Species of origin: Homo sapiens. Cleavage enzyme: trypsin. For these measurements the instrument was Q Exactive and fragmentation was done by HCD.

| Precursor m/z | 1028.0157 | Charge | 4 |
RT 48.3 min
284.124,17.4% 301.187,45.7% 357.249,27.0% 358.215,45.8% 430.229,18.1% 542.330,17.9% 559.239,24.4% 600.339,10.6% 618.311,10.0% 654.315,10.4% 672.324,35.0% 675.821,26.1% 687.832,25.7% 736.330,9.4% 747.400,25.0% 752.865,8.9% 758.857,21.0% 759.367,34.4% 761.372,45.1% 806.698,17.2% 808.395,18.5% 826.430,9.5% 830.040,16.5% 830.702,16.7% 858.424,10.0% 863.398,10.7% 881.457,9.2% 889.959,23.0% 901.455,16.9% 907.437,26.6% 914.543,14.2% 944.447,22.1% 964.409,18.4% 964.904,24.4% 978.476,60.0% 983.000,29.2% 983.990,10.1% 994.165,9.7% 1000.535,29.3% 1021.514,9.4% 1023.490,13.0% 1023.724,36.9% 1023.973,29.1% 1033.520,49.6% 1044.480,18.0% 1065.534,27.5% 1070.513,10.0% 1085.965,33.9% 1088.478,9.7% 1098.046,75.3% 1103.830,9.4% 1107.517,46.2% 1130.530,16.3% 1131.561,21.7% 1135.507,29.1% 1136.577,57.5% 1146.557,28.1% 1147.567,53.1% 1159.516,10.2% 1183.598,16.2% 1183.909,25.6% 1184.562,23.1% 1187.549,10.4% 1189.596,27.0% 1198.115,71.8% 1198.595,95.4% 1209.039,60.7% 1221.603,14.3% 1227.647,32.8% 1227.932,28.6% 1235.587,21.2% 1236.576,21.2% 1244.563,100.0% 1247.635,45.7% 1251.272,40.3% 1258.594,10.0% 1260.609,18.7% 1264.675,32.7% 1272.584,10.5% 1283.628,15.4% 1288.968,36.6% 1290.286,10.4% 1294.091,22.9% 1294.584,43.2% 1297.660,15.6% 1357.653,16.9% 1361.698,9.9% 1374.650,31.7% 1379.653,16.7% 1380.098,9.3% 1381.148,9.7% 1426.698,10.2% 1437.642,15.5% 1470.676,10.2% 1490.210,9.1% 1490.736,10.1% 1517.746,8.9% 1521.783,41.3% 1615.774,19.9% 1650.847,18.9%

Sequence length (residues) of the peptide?
Peptide length = 36 residues.

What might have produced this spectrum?
MLLADQGQSWKEEVVTVETWQEGSLKASC(+57.02)LYGQLPK
Assignment confidence: 99%

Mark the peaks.
357.249 -> y3, 358.215 -> b3, 542.330 -> y5, 654.315 -> b6-H2O, 758.857 -> b13²⁺, 808.395 -> b14²⁺, 881.457 -> y16-NH3²⁺, 889.959 -> y16²⁺, 944.447 -> b9, 983.000 -> y17²⁺, 1033.520 -> y18²⁺, 1065.534 -> y9, 1098.046 -> y19²⁺, 1130.530 -> b10, 1136.577 -> y10, 1146.557 -> y30³⁺, 1147.567 -> y20²⁺, 1189.596 -> y21-NH3²⁺, 1198.115 -> y21²⁺, 1221.603 -> b21-NH3²⁺, 1247.635 -> y22²⁺, 1251.272 -> y33³⁺, 1264.675 -> y11, 1288.968 -> y34³⁺, 1357.653 -> b24-H2O²⁺, 1361.698 -> y24²⁺, 1521.783 -> y14, 1615.774 -> b14, 1650.847 -> y15

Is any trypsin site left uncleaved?
The chain stayed uncut after K11 and K26, which makes 2.

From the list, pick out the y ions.
y3, y5, y9, y10, y11, y14, y15, y16, y17, y18, y19, y20, y21, y22, y24, y30, y33 and y34.

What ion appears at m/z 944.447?
m/z 944.447 is b9: the first 9 residues (MLLADQGQS), charge 1+.